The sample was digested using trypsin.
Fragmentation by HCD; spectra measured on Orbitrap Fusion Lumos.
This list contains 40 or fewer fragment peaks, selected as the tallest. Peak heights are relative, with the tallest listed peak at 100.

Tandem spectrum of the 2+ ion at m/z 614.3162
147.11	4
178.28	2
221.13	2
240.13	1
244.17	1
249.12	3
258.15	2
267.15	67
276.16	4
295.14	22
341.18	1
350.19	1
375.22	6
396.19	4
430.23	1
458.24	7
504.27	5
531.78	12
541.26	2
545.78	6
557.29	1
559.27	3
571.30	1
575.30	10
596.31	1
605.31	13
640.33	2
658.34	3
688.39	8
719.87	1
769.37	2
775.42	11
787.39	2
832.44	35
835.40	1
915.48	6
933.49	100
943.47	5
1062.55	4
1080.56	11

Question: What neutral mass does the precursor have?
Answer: First m/z − 1.00728, then × 2: 1226.618 Da.

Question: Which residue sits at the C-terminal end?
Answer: Lysine, written K.

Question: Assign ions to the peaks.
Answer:
147.11  y1
221.13  int. FT-CO
249.12  int. FT
258.15  y2-H2O
267.15  a2
276.16  y2
295.14  b2
375.22  y3
396.19  b3
458.24  y9-H2O^2+
504.27  y4
531.78  y10-H2O^2+
557.29  y5-H2O
575.30  y5
605.31  precursor-H2O^2+
688.39  y6
775.42  y7
832.44  y8
835.40  b8-H2O
915.48  y9-H2O
933.49  y9
1062.55  y10-H2O
1080.56  y10

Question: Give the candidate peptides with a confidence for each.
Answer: FFTGSLAEVEK
Assignment confidence: 99%

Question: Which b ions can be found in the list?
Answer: b2 and b3.

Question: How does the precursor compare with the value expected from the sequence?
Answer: The mass error is -0.4 ppm, as the calculated m/z is 614.3164.

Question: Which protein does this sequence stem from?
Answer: E3 ubiquitin-protein ligase TRIM32 (TRIM32, Q13049, Homo sapiens), residues 205 to 215 (not unique: other genes encoding it, 1).

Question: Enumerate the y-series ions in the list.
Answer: y1, y2, y3, y4, y5, y6, y7, y8, y9 and y10.